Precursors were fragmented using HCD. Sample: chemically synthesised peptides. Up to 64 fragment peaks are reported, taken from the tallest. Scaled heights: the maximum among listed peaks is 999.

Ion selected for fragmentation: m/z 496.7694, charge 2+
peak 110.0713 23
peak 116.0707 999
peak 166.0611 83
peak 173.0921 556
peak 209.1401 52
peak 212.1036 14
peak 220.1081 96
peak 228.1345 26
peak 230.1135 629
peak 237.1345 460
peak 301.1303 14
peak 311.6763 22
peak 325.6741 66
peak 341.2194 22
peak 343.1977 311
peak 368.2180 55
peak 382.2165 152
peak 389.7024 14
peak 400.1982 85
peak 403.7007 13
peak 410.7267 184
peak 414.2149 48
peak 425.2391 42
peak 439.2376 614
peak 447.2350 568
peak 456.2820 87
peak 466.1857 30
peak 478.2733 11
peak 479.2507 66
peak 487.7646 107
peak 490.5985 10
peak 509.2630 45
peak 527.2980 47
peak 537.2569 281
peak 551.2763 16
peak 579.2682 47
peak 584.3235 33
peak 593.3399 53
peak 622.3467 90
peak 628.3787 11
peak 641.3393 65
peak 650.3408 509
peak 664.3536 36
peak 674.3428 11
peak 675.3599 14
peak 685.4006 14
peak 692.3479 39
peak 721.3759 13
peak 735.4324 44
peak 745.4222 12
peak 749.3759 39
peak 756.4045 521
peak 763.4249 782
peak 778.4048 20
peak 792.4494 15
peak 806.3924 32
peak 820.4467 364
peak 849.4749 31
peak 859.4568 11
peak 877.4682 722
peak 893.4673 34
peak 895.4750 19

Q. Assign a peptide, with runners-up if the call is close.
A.
1. VHYHILGGP (confident)

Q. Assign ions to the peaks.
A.
116.07 y1+
763.42 b6+
877.47 b8+
230.11 y3+
439.24 b8++
447.24 y8++
173.09 y2+
756.40 y7+
650.34 b5+
237.13 b2+
820.45 b7+
343.20 y4+
537.26 b4+
410.73 b7++
382.22 b6++
487.76 precursor-H2O++
622.35 a5+
456.28 y5+
400.20 b3+
325.67 b5++
593.34 y6+
209.14 a2+
414.21 internal YHI
527.30 internal YHIL
509.26 a4+
735.43 a6+
893.47 y8+
849.47 a8+
228.13 internal LGG
110.07 imm. H
341.22 internal ILGG
551.28 internal HYHI
792.45 a7+
301.13 internal HY
212.10 y3-H2O+
859.46 b8-H2O+